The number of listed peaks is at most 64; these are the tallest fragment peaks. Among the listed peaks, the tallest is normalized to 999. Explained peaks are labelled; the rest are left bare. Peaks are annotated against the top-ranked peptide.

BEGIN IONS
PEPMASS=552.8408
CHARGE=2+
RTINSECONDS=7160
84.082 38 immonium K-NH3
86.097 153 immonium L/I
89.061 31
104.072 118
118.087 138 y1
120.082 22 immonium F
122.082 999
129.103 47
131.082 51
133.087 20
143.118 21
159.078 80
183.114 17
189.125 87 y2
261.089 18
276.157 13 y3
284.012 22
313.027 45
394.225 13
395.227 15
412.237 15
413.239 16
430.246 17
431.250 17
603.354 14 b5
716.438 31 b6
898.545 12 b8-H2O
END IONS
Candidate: KVFLDLLSAV
Probability correct: 99%
Next best: none
Modified residues: none
Precursor mass error: +7.2 ppm
Matched intensity: 25%
Neutral mass: 1103.667 Da
Specificity: one end was not made by the enzyme
Stretches of unproven order: K1-D5

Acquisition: Species listed for the study: Ixodes scapularis and Oryctolagus cuniculus. The study identifies proteins forming the inner core layer of Ixodes scapularis attachment cement, aiming to find targets whose disruption would prevent tick feeding. Cement was isolated by laser-capture microdissection from cryosections of rabbit skin biopsies at sites where adult female ticks had been attached for 6 h or 24 h, and proteins were identified by LC-MS/MS, with unfed tick mouthparts used for comparison. Experimental condition: extract: urea protein extract, trypsin digest. Cleaved with trypsin. Instrument | Q Exactive HF.